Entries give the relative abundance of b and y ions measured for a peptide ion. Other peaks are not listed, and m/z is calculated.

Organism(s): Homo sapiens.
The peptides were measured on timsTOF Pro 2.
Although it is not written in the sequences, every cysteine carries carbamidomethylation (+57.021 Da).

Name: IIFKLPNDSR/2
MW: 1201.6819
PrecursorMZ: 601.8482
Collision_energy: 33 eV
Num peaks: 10
262.151 56 y2
374.244 77 b3
491.221 14 y4
502.339 23 b4
588.274 100 y5
615.423 32 b5
701.358 71 y6
829.453 11 y7
976.521 28 y8
1089.605 11 y9

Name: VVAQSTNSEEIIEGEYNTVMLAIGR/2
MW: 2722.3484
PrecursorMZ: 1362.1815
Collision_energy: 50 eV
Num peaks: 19
232.140 44 y2
345.224 44 y3
398.240 10 b4
416.262 57 y4
529.346 50 y5
586.320 25 b6
660.386 33 y6
700.362 34 b7
759.455 30 y7
860.502 39 y8
916.437 36 b9
1137.609 13 y10
1158.564 46 b11
1266.651 49 y11
1271.648 26 b12
1323.673 25 y12
1400.690 25 b13
1452.715 100 y13
1565.799 21 y14

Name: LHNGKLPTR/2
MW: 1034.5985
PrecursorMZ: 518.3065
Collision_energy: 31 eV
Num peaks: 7
251.150 18 b2
373.219 30 y3
486.303 44 y4
550.310 30 b5
614.398 34 y5
671.420 46 y6
785.463 100 y7

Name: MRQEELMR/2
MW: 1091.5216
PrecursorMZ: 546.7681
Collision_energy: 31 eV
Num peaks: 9
416.207 100 b3
419.243 43 y3
545.250 53 b4
548.286 19 y4
674.293 50 b5
677.329 62 y5
787.377 36 b6
805.387 60 y6
918.417 17 b7

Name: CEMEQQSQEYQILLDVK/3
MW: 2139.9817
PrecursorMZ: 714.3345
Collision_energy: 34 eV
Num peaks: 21
246.181 15 y2
290.081 51 b2
361.208 52 y3
421.121 100 b3
474.292 34 y4
550.164 34 b4
587.376 60 y5
678.222 59 b5
700.460 55 y6
806.281 13 b6
828.519 82 y7
893.313 16 b7
991.582 31 y8
1021.371 6 b8
1120.625 34 y9
1150.414 18 b9
1248.683 28 y10
1335.715 5 y11
1463.774 25 y12
1554.620 7 b12
1591.833 5 y13

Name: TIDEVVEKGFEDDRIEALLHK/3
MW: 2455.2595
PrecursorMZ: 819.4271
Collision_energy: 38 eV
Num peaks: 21
284.172 58 y2
330.166 37 b3
459.209 79 b4
490.306 82 y8 2+
547.819 54 y9 2+
558.277 14 b5
581.377 59 y5
657.345 41 b6
743.388 30 y12 2+
771.899 61 y13 2+
786.388 34 b7
835.947 61 y14 2+
900.468 76 y15 2+
950.002 56 y16 2+
999.536 55 y17 2+
1064.058 76 y18 2+
1087.055 100 b19 2+
1121.571 34 y19 2+
1178.113 34 y20 2+
1247.615 17 b11
1362.642 75 b12

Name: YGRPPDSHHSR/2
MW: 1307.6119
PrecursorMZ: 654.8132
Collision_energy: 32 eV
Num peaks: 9
377.193 33 b3
399.210 43 y3
536.269 12 y4
623.301 100 y5
686.326 47 b6
773.358 13 b7
910.417 12 b8
932.433 69 y8
1047.475 11 b9

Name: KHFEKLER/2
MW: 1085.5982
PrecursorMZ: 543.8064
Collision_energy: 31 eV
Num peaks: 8
266.161 31 b2
417.246 42 y3
542.272 13 b4
545.341 71 y4
674.383 47 y5
783.451 25 b6
821.452 100 y6
958.510 22 y7

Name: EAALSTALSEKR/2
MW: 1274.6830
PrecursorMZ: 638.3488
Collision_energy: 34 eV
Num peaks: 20
201.087 24 b2
272.124 92 b3
303.214 36 y2
385.208 24 b4
432.257 19 y3
472.240 9 b5
519.289 36 y4
573.288 4 b6
632.373 65 y5
644.325 25 b7
703.410 68 y6
757.409 7 b8
804.457 94 y7
844.441 17 b9
891.489 100 y8
973.484 25 b10
1004.573 41 y9
1075.611 27 y10
1101.579 18 b11
1146.648 4 y11

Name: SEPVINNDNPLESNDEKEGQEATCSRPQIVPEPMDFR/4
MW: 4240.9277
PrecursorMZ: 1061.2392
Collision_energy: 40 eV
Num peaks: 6
413.203 14 b4
526.287 34 b5
640.330 70 b6
754.373 16 b7
1080.496 57 b10
1328.667 100 y11

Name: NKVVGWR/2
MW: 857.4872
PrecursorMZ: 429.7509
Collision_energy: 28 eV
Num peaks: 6
342.214 40 b3
361.198 5 y2
418.220 60 y3
517.288 100 y4
616.357 86 y5
744.452 16 y6

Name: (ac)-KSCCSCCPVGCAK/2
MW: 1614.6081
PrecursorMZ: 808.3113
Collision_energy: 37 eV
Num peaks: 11
258.145 40 b2
418.175 79 b3
435.202 100 y4
534.270 18 y5
578.206 55 b4
631.323 55 y6
665.238 24 b5
791.354 37 y7
951.385 19 y8
1038.417 18 y9
1198.447 18 y10